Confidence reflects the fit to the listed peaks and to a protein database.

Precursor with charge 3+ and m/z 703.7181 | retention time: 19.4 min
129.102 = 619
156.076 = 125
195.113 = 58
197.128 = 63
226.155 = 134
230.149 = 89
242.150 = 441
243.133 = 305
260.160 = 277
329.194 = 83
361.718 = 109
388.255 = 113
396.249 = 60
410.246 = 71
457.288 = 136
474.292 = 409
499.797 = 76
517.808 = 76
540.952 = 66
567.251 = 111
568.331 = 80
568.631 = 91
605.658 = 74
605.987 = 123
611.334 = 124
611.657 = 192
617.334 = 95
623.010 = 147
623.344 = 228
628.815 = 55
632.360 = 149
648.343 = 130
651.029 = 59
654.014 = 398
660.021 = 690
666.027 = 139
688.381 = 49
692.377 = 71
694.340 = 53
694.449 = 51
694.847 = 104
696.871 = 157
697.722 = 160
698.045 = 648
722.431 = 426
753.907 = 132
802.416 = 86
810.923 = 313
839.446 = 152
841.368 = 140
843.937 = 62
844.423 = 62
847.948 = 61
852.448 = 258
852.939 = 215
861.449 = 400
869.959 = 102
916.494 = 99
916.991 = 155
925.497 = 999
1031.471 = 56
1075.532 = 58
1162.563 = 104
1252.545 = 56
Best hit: ATRKPPAPKSTQENNTKQL
Assignment confidence: 99%
PTMs: none
Elemental formula: C89H153N29O30
Theoretical neutral mass: 2108.1338 Da
Backbone bonds with an ion: 12 of 18
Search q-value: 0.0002
Organism: Homo sapiens
Residues whose order the peaks leave open: A1-R3, P5-A7, E13-N14, Q18-L19
What each peak is:
925.497 → b17++
698.045 → parent-NH3+++
242.150 → y2-H2O
722.431 → b7
474.292 → b9++
861.449 → b16++
810.923 → b15++
243.133 → y2-NH3
260.160 → y2
852.448 → b16-H2O++
852.939 → b16-NH3++
697.722 → parent-H2O+++
916.991 → b17-NH3++
632.360 → b12++
457.288 → b4
226.155 → int. KP
753.907 → b14++
388.255 → y3
361.718 → b7++
1162.563 → y10
916.494 → b17-H2O++
230.149 → int. TK
802.416 → b15-NH3++
329.194 → b3
568.331 → b11++
517.808 → b10++
410.246 → b8++
195.113 → int. PP
1075.532 → y9

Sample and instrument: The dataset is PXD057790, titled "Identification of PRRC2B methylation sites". The biological material was derived from Homo sapiens. Experimental condition: strain: HEK 293T; extract: chymotrypsin digest. The protein sample was treated with chymotrypsin for digestion. Instrument: Q Exactive, HCD.